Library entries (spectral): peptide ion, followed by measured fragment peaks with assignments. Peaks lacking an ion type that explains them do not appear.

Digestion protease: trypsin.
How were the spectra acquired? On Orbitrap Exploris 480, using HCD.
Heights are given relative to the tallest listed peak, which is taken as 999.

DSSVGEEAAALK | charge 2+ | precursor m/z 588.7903
129.102 (234) y1-18
130.086 (48) y1-17
147.113 (132) y1
157.097 (61) int VG
159.113 (237) int SV-28
169.097 (21) int SV-18
175.071 (169) a2
185.055 (137) b2-18
187.071 (41) int GE
187.107 (61) int SV
203.066 (119) b2
260.197 (82) y2
272.088 (531) b3-18
272.124 (23) int EAA
290.098 (95) b3
316.114 (30) int GEE
331.234 (115) y3
343.161 (53) int EAAA
371.156 (74) b4-18
387.150 (44) int GEEA
402.271 (73) y4
473.308 (81) y5
478.756 (20) y10-18^2
602.350 (124) y6
731.393 (117) y7
770.401 (36) y8-18
788.414 (999) y8
887.482 (176) y9
974.514 (112) y10
ID confidence: 99%